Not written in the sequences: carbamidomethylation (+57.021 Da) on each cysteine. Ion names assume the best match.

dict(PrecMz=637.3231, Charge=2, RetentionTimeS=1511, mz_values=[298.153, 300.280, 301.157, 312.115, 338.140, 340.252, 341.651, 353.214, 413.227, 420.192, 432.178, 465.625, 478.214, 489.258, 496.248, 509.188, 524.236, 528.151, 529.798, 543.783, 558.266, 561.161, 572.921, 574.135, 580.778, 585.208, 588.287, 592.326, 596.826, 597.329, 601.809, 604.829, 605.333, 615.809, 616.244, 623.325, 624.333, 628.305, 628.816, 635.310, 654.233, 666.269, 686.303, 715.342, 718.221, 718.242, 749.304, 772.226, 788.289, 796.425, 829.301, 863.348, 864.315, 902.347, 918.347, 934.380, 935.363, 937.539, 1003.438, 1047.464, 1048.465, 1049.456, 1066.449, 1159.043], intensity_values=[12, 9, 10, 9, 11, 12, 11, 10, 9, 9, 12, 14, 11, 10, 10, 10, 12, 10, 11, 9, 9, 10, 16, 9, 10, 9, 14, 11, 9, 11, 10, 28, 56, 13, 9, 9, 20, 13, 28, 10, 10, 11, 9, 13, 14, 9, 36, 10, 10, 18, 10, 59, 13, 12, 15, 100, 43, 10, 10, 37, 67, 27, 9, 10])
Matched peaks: 340.25 b3+, 432.18 y8++, 478.21 y4+, 524.24 y10++, 580.78 y11++, 628.31 p-H2O++, 666.27 y6+, 749.30 y7+, 796.43 b8+, 863.35 y8+, 934.38 y9+, 1047.46 y10+
Call: ILIANT[Dehydrated]GMDTDK
Posterior probability: 0.90
Formula: C54H92N14O19S
Intensity explained: 31%
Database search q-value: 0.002
Precursor neutral mass: 1272.632 Da
Stretches of unproven order: G7-M8, D9-K12

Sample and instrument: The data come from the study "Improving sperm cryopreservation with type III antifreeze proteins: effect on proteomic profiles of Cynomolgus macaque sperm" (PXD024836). Digestion enzyme: trypsin. Data acquired on timsTOF Pro.